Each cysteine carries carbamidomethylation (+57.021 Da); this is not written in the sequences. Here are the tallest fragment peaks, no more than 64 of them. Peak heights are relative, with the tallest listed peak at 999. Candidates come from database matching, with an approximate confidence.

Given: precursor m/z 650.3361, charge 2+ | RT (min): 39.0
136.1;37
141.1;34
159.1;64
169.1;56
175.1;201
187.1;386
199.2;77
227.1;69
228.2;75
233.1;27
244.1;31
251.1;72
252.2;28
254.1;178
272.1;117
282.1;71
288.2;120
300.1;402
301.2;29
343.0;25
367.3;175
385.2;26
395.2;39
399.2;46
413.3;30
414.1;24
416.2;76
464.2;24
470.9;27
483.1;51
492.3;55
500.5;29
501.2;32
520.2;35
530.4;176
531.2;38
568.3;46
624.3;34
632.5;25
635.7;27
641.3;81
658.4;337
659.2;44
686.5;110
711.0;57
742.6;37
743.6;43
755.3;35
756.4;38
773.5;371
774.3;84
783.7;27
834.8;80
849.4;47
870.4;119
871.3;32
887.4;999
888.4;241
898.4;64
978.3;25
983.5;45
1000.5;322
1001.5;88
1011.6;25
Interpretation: EGIINDQNQLR
Conf.: 0.99
Calculated mass: 1298.6579 Da
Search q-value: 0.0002
Observed mass: 1298.658 Da
Residues the ladder does not order: E1-G2
Marked peaks:
- 159.1: a2
- 169.1: b2-H2O
- 175.1: y1
- 187.1: b2
- 272.1: a3
- 282.1: b3-H2O
- 288.2: y2
- 300.1: b3
- 385.2: a4
- 395.2: b4-H2O
- 399.2: y3-NH3
- 413.3: b4
- 416.2: y3
- 530.4: y4
- 531.2: y4 13C
- 624.3: b6-H2O
- 658.4: y5
- 659.2: y5 13C
- 755.3: y6-H2O
- 756.4: y6-NH3
- 773.5: y6
- 774.3: y6 13C
- 870.4: y7-NH3
- 871.3: y7-NH3 13C
- 887.4: y7
- 888.4: y7 13C
- 983.5: y8-NH3
- 1000.5: y8
- 1001.5: y8 13C

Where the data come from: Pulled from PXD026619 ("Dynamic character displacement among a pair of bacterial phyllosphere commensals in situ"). The study's record names Rhizobium sp. Leaf68 and Sphingomonas sp. Leaf257. For digestion, trypsin was used. MS/MS on Orbitrap Fusion, fragmentation by HCD. Fragment tolerance: 0.5 m/z.